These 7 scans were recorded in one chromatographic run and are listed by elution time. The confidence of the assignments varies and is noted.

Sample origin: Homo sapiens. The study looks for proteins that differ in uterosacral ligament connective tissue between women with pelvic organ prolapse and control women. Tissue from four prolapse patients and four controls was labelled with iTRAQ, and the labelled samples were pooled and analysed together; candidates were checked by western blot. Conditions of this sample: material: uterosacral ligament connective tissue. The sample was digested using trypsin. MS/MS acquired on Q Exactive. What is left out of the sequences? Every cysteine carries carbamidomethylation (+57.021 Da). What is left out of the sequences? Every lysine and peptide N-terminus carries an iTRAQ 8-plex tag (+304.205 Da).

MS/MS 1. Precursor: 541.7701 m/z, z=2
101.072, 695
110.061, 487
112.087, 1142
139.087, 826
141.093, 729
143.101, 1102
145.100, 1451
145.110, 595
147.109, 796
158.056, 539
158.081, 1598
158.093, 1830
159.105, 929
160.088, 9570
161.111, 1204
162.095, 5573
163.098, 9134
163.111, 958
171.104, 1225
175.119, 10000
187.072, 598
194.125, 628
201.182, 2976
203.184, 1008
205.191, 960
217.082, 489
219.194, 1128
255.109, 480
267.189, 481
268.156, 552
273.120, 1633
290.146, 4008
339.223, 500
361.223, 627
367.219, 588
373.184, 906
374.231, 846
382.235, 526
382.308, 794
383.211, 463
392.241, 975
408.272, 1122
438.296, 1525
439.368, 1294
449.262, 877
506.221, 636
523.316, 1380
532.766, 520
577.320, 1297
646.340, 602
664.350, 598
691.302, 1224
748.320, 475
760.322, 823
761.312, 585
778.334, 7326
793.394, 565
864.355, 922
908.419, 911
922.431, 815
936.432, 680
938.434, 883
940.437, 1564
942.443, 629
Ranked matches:
1. SGQSEDR (very strong)
Calculated mass: 1081.5307 Da
Species: Homo sapiens
Order not fixed by the main ion series: none
Peak labels:
175.12  y1
290.15  y2
506.22  y4
691.30  y6
392.24  b1
449.26  b2
577.32  b3
664.35  b4
793.39  b5
908.42  b6
158.09  y1-NH3
273.12  y2-NH3
646.34  b4-H2O
532.77  precursor-H2O 2+
101.07  Imm-Q
112.09  Imm-R-NH3

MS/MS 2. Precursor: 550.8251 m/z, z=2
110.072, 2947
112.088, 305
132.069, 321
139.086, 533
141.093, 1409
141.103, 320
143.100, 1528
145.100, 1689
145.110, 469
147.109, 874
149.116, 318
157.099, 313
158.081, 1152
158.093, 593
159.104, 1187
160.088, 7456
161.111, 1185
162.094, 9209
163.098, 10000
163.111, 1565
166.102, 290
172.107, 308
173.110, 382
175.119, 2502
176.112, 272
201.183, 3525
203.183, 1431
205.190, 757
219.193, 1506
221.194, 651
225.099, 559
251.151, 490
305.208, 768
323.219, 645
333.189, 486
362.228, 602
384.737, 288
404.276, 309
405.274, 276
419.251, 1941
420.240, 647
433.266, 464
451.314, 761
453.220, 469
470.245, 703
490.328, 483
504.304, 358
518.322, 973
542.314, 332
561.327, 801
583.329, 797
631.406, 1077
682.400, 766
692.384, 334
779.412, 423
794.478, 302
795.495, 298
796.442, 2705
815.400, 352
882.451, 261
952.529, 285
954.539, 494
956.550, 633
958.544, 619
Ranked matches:
1. NVLHSAR (very strong)
Calculated mass: 1099.6405 Da
Species: Homo sapiens
Order not fixed by the main ion series: S5-A6
Peak labels:
175.12  y1
333.19  y3
470.25  y4
583.33  y5
682.40  y6
419.25  b1
518.32  b2
631.41  b3
384.74  b4 2+
158.09  y1-NH3
453.22  y4-NH3
490.33  a2
542.31  precursor-NH3 2+
110.07  Imm-H
112.09  Imm-R-NH3

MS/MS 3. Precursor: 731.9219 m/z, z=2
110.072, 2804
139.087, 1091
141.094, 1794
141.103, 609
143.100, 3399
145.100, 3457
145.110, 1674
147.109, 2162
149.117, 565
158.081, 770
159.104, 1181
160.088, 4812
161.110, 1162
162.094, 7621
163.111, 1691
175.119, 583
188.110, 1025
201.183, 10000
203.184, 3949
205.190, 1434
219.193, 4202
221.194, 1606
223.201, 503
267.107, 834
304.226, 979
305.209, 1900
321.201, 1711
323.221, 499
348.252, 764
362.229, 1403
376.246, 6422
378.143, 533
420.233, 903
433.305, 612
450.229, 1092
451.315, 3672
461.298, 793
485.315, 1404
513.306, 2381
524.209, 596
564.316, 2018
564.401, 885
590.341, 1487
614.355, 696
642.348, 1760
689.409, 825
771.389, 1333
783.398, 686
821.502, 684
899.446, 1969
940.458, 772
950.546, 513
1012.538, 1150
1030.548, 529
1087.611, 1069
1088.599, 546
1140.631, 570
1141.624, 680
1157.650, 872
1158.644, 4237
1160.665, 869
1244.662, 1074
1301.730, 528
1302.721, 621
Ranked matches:
1. AHEEQLK (very strong)
Calculated mass: 1461.8401 Da
Species: Homo sapiens
Order not fixed by the main ion series: none
Peak labels:
451.32  y1
564.40  y2
821.50  y4
950.55  y5
1087.61  y6
376.25  b1
513.31  b2
642.35  b3
771.39  b4
899.45  b5
450.23  b5 2+
1012.54  b6
433.31  y1-H2O
348.25  a1
485.32  a2
614.36  a3
524.21  int HEEQ
110.07  Imm-H
305.21  tag ion

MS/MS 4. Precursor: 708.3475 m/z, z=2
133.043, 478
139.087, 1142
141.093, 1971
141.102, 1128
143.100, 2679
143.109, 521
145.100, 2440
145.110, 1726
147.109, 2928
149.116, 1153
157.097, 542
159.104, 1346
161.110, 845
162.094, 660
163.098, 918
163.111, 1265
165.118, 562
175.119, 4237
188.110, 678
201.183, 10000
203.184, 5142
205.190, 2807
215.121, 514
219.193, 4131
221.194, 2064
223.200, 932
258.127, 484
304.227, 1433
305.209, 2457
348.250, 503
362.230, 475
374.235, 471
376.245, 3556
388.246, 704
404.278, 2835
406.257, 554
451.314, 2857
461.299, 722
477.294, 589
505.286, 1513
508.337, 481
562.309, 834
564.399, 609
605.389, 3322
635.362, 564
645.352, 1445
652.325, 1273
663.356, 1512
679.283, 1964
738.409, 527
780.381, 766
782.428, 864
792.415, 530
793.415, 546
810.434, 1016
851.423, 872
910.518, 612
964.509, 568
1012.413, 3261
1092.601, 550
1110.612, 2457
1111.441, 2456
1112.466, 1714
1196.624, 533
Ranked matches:
1. VGFEGATCDR (strong)
Calculated mass: 1414.6818 Da
Species: Homo sapiens
Order not fixed by the main ion series: F3-E4, G5-D9
Peak labels:
175.12  y1
679.28  y6
1012.41  y9
404.28  b1
461.30  b2
133.04  Imm-C(cam)
Probably co-isolated: TMDQALK/2 at m/z 707.91, with y1 451.31, y2 564.40, b3 652.33, b4 780.38, b5 851.42, b6 964.51

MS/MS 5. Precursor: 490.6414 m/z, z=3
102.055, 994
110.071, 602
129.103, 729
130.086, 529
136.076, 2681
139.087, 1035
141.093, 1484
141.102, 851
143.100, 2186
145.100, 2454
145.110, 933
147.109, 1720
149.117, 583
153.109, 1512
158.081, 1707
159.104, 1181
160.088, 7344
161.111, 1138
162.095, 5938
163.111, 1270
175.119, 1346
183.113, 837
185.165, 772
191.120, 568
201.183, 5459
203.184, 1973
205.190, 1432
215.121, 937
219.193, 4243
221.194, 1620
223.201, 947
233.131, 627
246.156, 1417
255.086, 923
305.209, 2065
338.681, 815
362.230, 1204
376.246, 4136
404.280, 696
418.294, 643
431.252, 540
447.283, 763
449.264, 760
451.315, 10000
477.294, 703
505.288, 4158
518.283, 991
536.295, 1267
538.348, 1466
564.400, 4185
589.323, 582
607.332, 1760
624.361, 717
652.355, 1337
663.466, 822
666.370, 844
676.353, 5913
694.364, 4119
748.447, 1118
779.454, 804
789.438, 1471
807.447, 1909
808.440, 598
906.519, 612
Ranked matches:
1. GSSASLVLK (very strong)
Calculated mass: 1468.9075 Da
Species: Homo sapiens
Order not fixed by the main ion series: none
Peak labels:
451.32  y1
564.40  y2
663.47  y3
362.23  b1
449.26  b2
536.30  b3
607.33  b4
694.36  b5
807.45  b6
906.52  b7
431.25  b2-H2O
518.28  b3-H2O
589.32  b4-H2O
676.35  b5-H2O
789.44  b6-H2O
666.37  a5
779.45  a6
305.21  tag ion

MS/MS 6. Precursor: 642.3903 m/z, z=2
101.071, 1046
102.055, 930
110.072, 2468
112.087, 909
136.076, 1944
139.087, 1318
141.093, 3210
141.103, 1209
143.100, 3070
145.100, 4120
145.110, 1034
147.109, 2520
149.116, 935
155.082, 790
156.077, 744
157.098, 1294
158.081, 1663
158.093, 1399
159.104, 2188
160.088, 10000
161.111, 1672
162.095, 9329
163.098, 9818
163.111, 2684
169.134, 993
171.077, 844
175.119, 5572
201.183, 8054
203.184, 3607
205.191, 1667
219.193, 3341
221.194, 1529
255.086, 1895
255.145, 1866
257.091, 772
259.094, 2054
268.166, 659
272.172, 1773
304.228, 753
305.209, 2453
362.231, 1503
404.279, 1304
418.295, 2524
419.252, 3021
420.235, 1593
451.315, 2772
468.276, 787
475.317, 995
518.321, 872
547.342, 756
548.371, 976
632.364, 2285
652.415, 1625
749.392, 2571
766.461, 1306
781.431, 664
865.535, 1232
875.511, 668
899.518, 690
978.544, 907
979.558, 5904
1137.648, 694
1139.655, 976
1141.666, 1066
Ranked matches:
1. NVNPVALPR (very strong)
Calculated mass: 1282.7664 Da
Species: Homo sapiens
Order not fixed by the main ion series: P4-A6
Peak labels:
175.12  y1
272.17  y2
652.42  y6
766.46  y7
865.54  y8
419.25  b1
518.32  b2
632.36  b3
899.52  b6
158.09  y1-NH3
255.15  y2-NH3
112.09  Imm-R-NH3

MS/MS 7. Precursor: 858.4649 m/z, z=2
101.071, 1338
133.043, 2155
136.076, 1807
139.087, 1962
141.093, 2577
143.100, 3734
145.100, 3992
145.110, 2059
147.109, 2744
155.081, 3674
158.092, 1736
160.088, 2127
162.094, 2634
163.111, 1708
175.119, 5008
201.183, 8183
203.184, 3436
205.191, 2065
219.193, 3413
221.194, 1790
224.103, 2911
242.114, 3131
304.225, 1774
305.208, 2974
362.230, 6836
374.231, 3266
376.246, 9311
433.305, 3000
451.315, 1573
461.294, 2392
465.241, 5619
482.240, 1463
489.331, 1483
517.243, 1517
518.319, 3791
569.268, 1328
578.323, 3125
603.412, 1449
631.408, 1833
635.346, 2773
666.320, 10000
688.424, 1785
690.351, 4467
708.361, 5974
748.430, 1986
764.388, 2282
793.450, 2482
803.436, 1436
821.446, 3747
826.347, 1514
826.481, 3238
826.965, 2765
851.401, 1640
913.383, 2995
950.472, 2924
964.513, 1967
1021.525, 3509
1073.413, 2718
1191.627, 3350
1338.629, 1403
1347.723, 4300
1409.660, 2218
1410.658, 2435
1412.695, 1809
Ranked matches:
1. GVGLGPGPMGLM[Oxidation]GPR (weak)
2. GVGLGPGPM[Oxidation]GLMGPR (very weak)
Species: Homo sapiens
Peak labels under the best match:
175.12  y1
362.23  b1
461.29  b2
518.32  b3
631.41  b4
688.42  b5
158.09  y1-NH3
1191.63  y13-CH4SO
433.31  a2
603.41  a4
305.21  tag ion